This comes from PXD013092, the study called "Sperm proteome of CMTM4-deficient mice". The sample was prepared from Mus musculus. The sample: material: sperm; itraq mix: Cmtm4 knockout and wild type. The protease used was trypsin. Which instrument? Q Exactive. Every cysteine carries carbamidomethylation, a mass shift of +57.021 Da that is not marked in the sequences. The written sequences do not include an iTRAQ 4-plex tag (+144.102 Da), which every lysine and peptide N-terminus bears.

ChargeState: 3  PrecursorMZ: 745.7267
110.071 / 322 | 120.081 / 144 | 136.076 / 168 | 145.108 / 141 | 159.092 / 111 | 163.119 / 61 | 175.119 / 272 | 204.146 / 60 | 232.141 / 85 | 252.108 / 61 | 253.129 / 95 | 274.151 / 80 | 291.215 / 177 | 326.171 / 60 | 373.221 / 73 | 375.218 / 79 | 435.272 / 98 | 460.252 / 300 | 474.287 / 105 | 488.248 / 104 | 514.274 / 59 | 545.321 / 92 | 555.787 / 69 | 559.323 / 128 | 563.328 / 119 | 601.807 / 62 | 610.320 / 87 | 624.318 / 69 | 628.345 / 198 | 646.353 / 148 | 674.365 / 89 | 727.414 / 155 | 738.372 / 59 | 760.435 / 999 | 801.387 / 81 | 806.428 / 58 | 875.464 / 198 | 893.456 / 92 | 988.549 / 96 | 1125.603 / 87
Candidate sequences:
#1 SLDVSVHNNHIDPVEFLR	0.99
Mods: only the fixed ones
Elemental formula: C96[13C]3H155N28[15N]O30
Precursor error: +0.8 ppm
Bond coverage: 10 of 17
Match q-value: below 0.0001
Measured neutral mass: 2234.158 Da
Stretches of unproven order: L2-D3, V6-N9, P13-E15, F16-L17
Peak assignments:
- 110.071: immonium H
- 120.081: immonium F
- 145.108: tag ion
- 175.119: y1
- 204.146: a1
- 232.141: b1
- 252.108: int(HN)
- 274.151: y4-NH3++
- 326.171: int(IDP)
- 435.272: y3
- 460.252: b3
- 555.787: b9++
- 559.323: b4
- 624.318: b10++
- 628.345: b5-H2O
- 646.353: b5
- 727.414: b6-H2O
- 738.372: b12++
- 760.435: y6
- 875.464: y7
- 988.549: y8
- 1125.603: y9